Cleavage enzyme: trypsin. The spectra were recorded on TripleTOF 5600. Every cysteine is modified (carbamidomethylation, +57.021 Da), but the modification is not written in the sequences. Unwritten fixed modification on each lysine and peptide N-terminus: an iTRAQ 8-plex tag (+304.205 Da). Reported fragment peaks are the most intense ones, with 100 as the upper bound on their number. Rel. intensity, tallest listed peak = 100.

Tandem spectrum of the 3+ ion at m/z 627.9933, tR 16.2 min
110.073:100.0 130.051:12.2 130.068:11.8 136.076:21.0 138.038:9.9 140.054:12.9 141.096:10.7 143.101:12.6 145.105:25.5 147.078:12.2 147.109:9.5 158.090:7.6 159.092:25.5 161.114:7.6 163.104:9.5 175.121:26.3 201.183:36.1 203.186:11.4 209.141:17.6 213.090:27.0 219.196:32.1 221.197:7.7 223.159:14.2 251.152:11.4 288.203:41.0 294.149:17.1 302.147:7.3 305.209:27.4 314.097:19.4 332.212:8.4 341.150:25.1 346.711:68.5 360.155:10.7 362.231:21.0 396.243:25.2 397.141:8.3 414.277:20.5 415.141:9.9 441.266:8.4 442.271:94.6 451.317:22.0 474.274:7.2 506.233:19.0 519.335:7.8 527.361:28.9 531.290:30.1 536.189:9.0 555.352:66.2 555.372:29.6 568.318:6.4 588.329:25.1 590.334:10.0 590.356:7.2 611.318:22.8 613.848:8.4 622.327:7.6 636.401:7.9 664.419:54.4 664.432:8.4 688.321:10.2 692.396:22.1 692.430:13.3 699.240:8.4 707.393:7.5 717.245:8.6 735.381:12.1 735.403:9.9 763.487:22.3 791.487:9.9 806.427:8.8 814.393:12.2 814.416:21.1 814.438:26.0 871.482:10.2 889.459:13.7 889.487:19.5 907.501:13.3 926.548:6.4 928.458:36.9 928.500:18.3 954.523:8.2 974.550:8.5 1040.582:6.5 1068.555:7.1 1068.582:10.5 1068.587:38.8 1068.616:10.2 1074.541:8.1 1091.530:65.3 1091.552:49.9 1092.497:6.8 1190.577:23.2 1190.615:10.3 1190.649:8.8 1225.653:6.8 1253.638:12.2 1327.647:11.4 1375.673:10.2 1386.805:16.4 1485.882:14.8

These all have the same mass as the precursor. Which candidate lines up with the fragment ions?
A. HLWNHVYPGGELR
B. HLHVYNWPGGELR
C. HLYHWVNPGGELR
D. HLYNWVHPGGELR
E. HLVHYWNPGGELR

(B)
Matched ions (b and y): 7 for A, 15 for B, 7 for C, 7 for D and 11 for E.

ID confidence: very high, 99%
Marked peaks: H immonium = 110.073; b1 = 442.271; b3^2+ = 346.711; b2 = 555.352; y9 = 1091.530; a3 = 664.419; y2 = 288.203; b6 = 1068.587; y8 = 928.458; y5 = 531.290; a2 = 527.361; y1 = 175.121; W immonium = 159.092; b4^2+ = 396.243; y10 = 1190.577; y6-NH3 = 611.318; a4 = 763.487; y7 = 814.416; Y immonium = 136.076; a1 = 414.277; int. LH = 251.152; y11 = 1327.647; b4 = 791.487; y1-NH3 = 158.090; precursor-NH3^3+ = 622.327; y4 = 474.274